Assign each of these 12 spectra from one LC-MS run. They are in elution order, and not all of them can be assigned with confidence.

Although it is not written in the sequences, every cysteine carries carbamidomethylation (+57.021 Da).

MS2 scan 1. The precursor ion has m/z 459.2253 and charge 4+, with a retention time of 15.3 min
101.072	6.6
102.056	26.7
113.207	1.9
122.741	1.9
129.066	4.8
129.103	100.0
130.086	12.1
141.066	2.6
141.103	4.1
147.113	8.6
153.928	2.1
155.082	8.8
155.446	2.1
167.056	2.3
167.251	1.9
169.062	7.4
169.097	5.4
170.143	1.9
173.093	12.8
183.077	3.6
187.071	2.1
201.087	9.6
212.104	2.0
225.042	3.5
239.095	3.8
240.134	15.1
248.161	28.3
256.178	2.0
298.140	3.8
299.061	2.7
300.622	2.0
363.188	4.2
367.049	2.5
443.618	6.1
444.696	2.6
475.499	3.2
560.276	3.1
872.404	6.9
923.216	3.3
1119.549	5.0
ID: EGAEAEKPAETTEKDTK
Confidence: 90%
Modified residues: none | From protein: Protein GrpE (grpE, A0A0B7GTD2)
Labelled peaks: 147.113 y(1) | 248.161 y(2) | 363.188 y(3) | 1119.549 y(10) | 560.276 y(10)++ | 187.071 b(2) | 129.103 y(1)-H2O | 130.086 y(1)-NH3 | 173.093 y(3)-H2O++ | 169.062 b(2)-H2O | 102.056 a(1) | 298.140 int PAE

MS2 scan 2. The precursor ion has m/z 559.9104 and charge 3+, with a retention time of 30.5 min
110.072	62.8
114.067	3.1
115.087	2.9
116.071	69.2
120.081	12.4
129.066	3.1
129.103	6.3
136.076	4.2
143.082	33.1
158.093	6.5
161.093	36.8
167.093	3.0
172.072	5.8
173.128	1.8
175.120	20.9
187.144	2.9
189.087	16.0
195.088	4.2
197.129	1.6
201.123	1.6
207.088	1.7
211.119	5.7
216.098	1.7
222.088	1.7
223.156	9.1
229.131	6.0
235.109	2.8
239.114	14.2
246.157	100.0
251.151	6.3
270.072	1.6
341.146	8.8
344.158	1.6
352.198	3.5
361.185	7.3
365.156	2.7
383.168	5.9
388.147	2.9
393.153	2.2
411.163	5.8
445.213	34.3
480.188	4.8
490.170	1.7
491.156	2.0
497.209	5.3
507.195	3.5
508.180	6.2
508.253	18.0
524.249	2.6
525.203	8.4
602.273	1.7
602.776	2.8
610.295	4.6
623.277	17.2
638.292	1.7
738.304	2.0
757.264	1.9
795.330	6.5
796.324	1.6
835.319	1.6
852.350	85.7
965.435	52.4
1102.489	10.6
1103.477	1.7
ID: STNGDTHLGGDDFDAR
Confidence: 99%
Modified residues: none | From protein: Chaperone protein DnaK (dnaK, A0A0B7GVT9)
Labelled peaks: 175.120 y(1) | 246.157 y(2) | 361.185 y(3) | 508.253 y(4) | 623.277 y(5) | 738.304 y(6) | 795.330 y(7) | 852.350 y(8) | 965.435 y(9) | 1102.489 y(10) | 602.273 y(11)++ | 189.087 b(2) | 158.093 y(1)-NH3 | 229.131 y(2)-NH3 | 344.158 y(3)-NH3 | 835.319 y(8)-NH3 | 161.093 a(2) | 172.072 int NG | 211.119 int TH-CO | 216.098 int TN | 223.156 int HL-CO | 239.114 int TH | 251.151 int HL | 352.198 int THL | 388.147 int TNGD | 411.163 int GDTH | 110.072 imm. H | 120.081 imm. F

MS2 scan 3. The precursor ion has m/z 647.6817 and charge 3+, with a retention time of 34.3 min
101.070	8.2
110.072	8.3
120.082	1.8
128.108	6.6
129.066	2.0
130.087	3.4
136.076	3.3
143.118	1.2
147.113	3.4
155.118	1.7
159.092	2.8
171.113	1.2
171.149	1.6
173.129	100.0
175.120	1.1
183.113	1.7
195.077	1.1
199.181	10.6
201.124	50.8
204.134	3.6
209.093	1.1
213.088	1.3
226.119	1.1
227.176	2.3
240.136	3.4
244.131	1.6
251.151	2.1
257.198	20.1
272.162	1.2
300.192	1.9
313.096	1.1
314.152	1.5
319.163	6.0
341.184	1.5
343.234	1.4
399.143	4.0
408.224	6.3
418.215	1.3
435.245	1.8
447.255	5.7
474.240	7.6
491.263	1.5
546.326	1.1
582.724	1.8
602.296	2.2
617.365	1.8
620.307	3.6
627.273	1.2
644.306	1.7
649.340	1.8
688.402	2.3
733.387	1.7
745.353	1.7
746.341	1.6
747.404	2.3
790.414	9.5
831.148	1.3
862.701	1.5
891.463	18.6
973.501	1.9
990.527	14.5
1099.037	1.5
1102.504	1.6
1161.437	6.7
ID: IITCHLGNGSSLAAVKDGK
Confidence: 90%
Modified residues: only the fixed ones | From protein: Acetate kinase (ackA, A0A0B7H073)
Labelled peaks: 147.113 y(1) | 204.134 y(2) | 319.163 y(3) | 447.255 y(4) | 546.326 y(5) | 617.365 y(6) | 688.402 y(7) | 227.176 b(2) | 130.087 y(1)-NH3 | 891.463 b(8)-H2O | 199.181 a(2) | 110.072 imm. H

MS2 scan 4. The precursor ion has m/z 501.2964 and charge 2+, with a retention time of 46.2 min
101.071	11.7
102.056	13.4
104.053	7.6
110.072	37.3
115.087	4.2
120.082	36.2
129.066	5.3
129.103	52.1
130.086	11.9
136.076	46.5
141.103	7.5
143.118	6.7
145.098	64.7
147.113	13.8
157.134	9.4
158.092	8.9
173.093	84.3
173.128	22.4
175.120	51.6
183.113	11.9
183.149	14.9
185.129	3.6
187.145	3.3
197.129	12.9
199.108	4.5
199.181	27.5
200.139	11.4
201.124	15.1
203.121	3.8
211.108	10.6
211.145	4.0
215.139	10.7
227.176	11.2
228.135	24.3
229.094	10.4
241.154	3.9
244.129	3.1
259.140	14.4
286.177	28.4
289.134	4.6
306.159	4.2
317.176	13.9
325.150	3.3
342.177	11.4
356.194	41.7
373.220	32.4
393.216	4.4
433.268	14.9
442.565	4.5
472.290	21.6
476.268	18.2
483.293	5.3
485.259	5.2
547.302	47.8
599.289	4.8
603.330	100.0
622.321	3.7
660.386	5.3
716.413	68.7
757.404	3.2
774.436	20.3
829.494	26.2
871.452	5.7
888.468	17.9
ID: TALIMVPTR
Confidence: 99%
Modified residues: none | From protein: ATP-dependent RNA helicase RhlB (Modular protein) (FUT82_12175, A0A0B7GRH9)
Labelled peaks: 175.120 y(1) | 373.220 y(3) | 472.290 y(4) | 603.330 y(5) | 716.413 y(6) | 829.494 y(7) | 173.093 b(2) | 286.177 b(3) | 158.092 y(1)-NH3 | 259.140 y(2)-NH3 | 356.194 y(3)-NH3 | 228.135 y(4)-NH3++ | 145.098 a(2) | 157.134 int AL-CO | 185.129 int AL | 197.129 int VP | 199.108 int PT | 199.181 int LI-CO | 227.176 int LI | 104.053 imm. M
Likely also present: INNLAGLMR/2 at m/z 501.28, with 306.159 y(2) | 342.177 b(3) | 476.268 y(4) | 547.302 y(5) | 660.386 y(6) | 774.436 y(7) | 888.468 y(8)

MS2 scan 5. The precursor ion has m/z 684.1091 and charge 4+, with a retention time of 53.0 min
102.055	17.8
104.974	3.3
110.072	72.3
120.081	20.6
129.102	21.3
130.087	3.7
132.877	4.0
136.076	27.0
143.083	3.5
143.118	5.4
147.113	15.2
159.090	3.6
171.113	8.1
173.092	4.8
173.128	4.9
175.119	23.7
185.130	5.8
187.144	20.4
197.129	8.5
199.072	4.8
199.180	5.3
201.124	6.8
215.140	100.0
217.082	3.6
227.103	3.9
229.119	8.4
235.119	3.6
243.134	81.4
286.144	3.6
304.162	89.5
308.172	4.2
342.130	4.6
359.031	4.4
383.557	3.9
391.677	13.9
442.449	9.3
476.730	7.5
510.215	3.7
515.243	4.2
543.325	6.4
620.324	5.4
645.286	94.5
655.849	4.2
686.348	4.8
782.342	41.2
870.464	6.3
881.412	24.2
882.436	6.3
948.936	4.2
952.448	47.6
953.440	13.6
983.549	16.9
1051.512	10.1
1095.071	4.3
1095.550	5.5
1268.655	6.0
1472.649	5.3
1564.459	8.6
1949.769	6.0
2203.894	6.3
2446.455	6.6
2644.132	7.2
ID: IEIATTRPETLLGDTAVAVHPEDER
Confidence: 90%
Modified residues: none | From protein: Valine--tRNA ligase (valS, A0A0B7H1N8)
Labelled peaks: 175.119 y(1) | 304.162 y(2) | 645.286 y(5) | 782.342 y(6) | 391.677 y(6)++ | 881.412 y(7) | 952.448 y(8) | 476.730 y(8)++ | 1051.512 y(9) | 243.134 b(2) | 215.140 a(2) | 143.118 int LG-CO | 171.113 int LG | 173.092 int AT | 185.130 int IA | 199.072 int DT-H2O | 217.082 int DT | 227.103 int PE | 235.119 int HP | 308.172 int AVH | 342.130 int PED | 102.055 imm. E | 110.072 imm. H

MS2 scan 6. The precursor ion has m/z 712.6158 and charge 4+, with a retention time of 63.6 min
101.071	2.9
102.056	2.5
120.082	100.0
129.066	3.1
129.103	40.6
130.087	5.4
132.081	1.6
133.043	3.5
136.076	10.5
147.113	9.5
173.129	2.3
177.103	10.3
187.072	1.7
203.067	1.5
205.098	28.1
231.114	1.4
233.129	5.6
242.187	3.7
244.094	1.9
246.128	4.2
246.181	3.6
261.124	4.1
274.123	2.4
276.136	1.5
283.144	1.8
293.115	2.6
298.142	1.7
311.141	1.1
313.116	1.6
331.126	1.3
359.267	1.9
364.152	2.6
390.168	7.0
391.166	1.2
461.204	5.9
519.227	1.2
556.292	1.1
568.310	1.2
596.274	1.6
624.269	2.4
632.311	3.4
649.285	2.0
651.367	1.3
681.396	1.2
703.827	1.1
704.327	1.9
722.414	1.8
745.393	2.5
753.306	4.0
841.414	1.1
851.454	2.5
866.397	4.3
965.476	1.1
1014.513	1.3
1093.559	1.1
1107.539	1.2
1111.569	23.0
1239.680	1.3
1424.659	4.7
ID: FGADSICIKDM(+15.99)AGLLKPYEAYELVK
Confidence: 99%
Modified residues: oxidation on M11 | From protein: Oxaloacetate decarboxylase alpha chain (oadA, A0A0B7GW12)
Labelled peaks: 147.113 y(1) | 246.181 y(2) | 359.267 y(3) | 651.367 y(5) | 722.414 y(6) | 851.454 y(7) | 1014.513 y(8) | 1111.569 y(9) | 556.292 y(9)++ | 1239.680 y(10) | 205.098 b(2) | 276.136 b(3) | 391.166 b(4) | 129.103 y(1)-H2O | 130.087 y(1)-NH3 | 1093.559 y(9)-H2O | 177.103 a(2) | 101.071 int GA-CO | 129.066 int GA | 187.072 int AD | 203.067 int DS | 233.129 int PY-CO | 242.187 int IK | 244.094 int GAD | 246.128 int IC-CO | 261.124 int PY | 274.123 int IC | 293.115 int YE | 331.126 int GADS | 364.152 int YEA | 390.168 int PYE | 461.204 int PYEA | 624.269 int PYEAY | 102.056 imm. E | 120.082 imm. F | 133.043 imm. C(cam) | 136.076 imm. Y

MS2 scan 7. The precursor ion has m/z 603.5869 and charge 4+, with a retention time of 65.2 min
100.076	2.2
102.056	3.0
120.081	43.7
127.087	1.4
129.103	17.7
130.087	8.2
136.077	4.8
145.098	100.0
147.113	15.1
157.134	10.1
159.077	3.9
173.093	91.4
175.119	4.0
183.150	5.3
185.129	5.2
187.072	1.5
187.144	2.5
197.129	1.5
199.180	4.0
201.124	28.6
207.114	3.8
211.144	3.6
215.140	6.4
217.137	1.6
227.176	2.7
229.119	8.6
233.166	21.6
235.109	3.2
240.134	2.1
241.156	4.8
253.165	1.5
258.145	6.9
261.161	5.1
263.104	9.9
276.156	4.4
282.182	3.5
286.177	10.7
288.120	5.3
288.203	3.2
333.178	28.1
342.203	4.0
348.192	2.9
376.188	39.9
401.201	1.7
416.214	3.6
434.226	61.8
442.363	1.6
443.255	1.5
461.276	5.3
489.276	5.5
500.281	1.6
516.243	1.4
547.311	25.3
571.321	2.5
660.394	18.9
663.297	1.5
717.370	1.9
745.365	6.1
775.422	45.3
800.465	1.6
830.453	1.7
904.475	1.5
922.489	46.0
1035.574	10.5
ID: LRTEMNLPIAIMLDTKGPEIR
Confidence: 90%
Modified residues: none | From protein: Pyruvate kinase (pyk, A0AAE6M8U2)
Labelled peaks: 175.119 y(1) | 288.203 y(2) | 571.321 y(5) | 800.465 y(7) | 500.281 b(4) | 745.365 b(6) | 253.165 b(2)-NH3 | 127.087 b(2)-NH3++ | 717.370 a(6) | 102.056 imm. E
Likely also present: TALFDIITGEK/2 at m/z 604.34, with 147.113 y(1) | 173.093 b(2) | 276.156 y(2) | 286.177 b(3) | 333.178 y(3) | 434.226 y(4) | 547.311 y(5) | 660.394 y(6) | 775.422 y(7) | 922.489 y(8) | 1035.574 y(9)

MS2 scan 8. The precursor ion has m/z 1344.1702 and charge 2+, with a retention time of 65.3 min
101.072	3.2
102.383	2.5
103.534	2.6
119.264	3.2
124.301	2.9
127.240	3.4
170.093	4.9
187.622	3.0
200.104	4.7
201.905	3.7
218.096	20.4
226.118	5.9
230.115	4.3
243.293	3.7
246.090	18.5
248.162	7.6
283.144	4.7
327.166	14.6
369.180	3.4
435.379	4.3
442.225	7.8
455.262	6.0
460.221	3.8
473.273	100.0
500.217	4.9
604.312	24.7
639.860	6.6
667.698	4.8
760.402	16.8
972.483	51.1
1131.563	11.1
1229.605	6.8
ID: NMITGAAQMDGGVLVVSAPDGVMPQTK
Confidence: 90%
Modified residues: none | From protein: Elongation factor Tu (tufA, A0A0B7GXP9)
Labelled peaks: 248.162 y(2) | 473.273 y(4) | 604.312 y(5) | 760.402 y(7) | 972.483 y(9) | 1229.605 y(12) | 246.090 b(2) | 460.221 b(4) | 455.262 y(4)-H2O | 500.217 b(5)-NH3 | 218.096 a(2) | 200.104 int AQ | 226.118 int PQ | 230.115 int QT | 327.166 int PQT | 369.180 int PDGV | 101.072 imm. Q

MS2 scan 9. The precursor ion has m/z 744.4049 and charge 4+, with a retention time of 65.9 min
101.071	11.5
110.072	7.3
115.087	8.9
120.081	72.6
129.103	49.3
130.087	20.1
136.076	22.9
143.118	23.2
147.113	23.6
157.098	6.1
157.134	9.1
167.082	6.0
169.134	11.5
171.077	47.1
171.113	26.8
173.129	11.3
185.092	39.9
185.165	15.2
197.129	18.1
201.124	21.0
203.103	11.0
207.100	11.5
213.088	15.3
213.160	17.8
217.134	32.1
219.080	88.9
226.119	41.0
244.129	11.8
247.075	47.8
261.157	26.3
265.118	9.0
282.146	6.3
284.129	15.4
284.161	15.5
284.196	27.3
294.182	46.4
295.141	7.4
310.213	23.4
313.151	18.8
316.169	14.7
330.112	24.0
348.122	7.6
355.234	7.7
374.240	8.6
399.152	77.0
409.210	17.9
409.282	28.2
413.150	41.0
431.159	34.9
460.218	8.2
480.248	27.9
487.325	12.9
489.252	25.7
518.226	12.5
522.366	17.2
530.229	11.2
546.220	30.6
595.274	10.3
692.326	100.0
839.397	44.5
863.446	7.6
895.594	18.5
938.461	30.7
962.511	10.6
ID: AVLVAIPTTSGTGSEVTPFAIVTDDKTGVK
Confidence: 60%
Labelled peaks: 147.113 y(1) | 863.446 y(8) | 962.511 y(9) | 171.113 b(2) | 284.196 b(3) | 129.103 y(1)-H2O | 130.087 y(1)-NH3 | 143.118 a(2) | 120.081 imm. F
Likely also present: DMTTVVFPDADFK/2 at m/z 743.35, with 247.075 b(2) | 294.182 y(2) | 348.122 b(3) | 409.210 y(3) | 480.248 y(4) | 595.274 y(5) | 692.326 y(6) | 839.397 y(7) | 938.461 y(8)

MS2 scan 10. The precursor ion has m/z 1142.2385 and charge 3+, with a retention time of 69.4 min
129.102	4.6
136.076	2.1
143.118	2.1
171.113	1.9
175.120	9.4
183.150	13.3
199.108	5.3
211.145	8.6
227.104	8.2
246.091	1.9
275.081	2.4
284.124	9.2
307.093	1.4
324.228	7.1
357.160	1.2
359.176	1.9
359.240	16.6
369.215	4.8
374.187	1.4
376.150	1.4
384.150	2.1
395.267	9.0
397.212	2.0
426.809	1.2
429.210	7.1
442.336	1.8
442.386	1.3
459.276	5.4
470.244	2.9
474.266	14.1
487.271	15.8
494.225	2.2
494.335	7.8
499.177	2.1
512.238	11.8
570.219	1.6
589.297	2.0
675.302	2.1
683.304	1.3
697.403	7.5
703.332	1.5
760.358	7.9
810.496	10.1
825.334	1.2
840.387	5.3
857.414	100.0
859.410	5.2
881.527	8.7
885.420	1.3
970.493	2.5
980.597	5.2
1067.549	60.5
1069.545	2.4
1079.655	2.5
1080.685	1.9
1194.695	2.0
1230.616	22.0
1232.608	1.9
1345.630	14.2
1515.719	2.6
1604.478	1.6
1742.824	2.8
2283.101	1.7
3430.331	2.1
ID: KMNIPIIAVVDTNCNPEGIDYPIPGNDDAIR
Confidence: 99%
Modified residues: only the fixed ones | From protein: Small ribosomal subunit protein uS2 (rpsB, A0A0B7GX46)
Labelled peaks: 175.120 y(1) | 359.240 y(3) | 474.266 y(4) | 589.297 y(5) | 703.332 y(6) | 760.358 y(7) | 857.414 y(8) | 429.210 y(8)++ | 970.493 y(9) | 1067.549 y(10) | 1230.616 y(11) | 1345.630 y(12) | 374.187 b(3) | 487.271 b(4) | 697.403 b(6) | 810.496 b(7) | 881.527 b(8) | 980.597 b(9) | 1079.655 b(10) | 1194.695 b(11) | 840.387 y(8)-NH3 | 357.160 b(3)-NH3 | 470.244 b(4)-NH3 | 459.276 a(4) | 143.118 int AV-CO | 171.113 int AV | 183.150 int IP-CO | 199.108 int PE-CO | 211.145 int IP | 227.104 int PE | 246.091 int MN | 275.081 int NC | 284.124 int PEG | 324.228 int IPI | 359.176 int MNI | 376.150 int DYP | 384.150 int PGND | 395.267 int PIIA | 494.335 int PIIAV | 499.177 int PGNDD | 512.238 int PEGID | 570.219 int PGNDDA | 675.302 int PEGIDY | 136.076 imm. Y

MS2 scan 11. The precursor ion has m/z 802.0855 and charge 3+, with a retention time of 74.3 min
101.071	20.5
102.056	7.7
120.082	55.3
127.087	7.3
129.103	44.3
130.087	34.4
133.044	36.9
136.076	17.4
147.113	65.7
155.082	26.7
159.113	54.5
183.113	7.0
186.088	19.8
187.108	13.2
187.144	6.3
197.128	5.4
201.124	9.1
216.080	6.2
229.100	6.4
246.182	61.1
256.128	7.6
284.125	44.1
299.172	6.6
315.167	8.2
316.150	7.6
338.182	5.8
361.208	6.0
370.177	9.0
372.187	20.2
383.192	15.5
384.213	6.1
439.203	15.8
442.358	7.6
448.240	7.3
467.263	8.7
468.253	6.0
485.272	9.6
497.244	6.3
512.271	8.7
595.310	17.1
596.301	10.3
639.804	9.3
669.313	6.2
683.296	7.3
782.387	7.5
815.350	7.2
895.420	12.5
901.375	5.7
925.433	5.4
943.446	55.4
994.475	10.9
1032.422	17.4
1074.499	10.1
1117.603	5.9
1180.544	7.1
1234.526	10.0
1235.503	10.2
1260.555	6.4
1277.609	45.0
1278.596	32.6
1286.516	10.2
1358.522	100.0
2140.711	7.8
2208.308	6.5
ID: SVQGISDLITIPGEVNADFSDVK
Confidence: 99%
Modified residues: none | From protein: Cell division protein FtsZ (ftsZ, A0A0B7GQU0)
Labelled peaks: 147.113 y(1) | 246.182 y(2) | 361.208 y(3) | 448.240 y(4) | 595.310 y(5) | 895.420 y(8) | 994.475 y(9) | 1180.544 y(11) | 1277.609 y(12) | 187.108 b(2) | 315.167 b(3) | 372.187 b(4) | 485.272 b(5) | 129.103 y(1)-H2O | 130.087 y(1)-NH3 | 439.203 y(8)-H2O++ | 467.263 b(5)-H2O | 159.113 a(2) | 127.087 int PG-CO | 155.082 int PG | 183.113 int IS-H2O | 186.088 int QG | 201.124 int IS | 284.125 int PGE | 299.172 int QGI | 316.150 int ISD | 383.192 int PGEV | 101.071 imm. Q | 102.056 imm. E | 120.082 imm. F

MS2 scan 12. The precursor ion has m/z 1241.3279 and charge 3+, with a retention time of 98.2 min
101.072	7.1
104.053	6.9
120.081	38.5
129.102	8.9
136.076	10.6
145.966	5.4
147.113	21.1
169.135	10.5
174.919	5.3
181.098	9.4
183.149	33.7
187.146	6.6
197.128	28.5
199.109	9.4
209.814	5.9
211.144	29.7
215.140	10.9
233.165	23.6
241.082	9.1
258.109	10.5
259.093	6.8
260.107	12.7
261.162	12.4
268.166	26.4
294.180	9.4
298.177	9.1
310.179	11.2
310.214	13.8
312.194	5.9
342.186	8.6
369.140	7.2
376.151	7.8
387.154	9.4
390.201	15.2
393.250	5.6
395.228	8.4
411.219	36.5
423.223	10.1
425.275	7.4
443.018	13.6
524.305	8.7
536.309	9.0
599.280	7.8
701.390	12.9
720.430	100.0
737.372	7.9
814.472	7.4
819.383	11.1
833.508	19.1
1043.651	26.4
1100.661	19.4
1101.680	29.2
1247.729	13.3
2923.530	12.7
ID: FIEPTIIENIDFDSPIMQEEIFGPILPVITYK
Confidence: 90%
Modified residues: none | From protein: Aldehyde dehydrogenase (ywdH, A0A0B7GU60)
Labelled peaks: 147.113 y(1) | 310.179 y(2) | 411.219 y(3) | 524.305 y(4) | 312.194 y(5)++ | 720.430 y(6) | 833.508 y(7) | 1043.651 y(9) | 1100.661 y(10) | 1247.729 y(11) | 261.162 b(2) | 390.201 b(3) | 701.390 b(6) | 814.472 b(7) | 129.102 y(1)-H2O | 233.165 a(2) | 169.135 int PV-CO | 181.098 int PT-H2O | 183.149 int PI-CO | 187.146 int TI-CO | 197.128 int PV | 199.109 int PT | 211.144 int PI | 215.140 int TI | 241.082 int EE-H2O | 258.109 int QE | 259.093 int EE | 260.107 int MQ | 268.166 int GPI | 298.177 int SPI | 310.214 int LPV | 342.186 int PIM | 369.140 int QEE-H2O | 387.154 int QEE | 425.275 int PTII | 101.072 imm. Q | 104.053 imm. M | 120.081 imm. F | 136.076 imm. Y

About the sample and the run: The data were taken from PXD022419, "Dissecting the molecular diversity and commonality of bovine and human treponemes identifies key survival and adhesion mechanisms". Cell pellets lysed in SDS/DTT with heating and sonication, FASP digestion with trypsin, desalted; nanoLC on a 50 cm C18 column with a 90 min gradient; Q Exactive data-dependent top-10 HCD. Sample details: material: cell pellet. Peptides were generated by digestion with trypsin. The measurements were made on Q Exactive.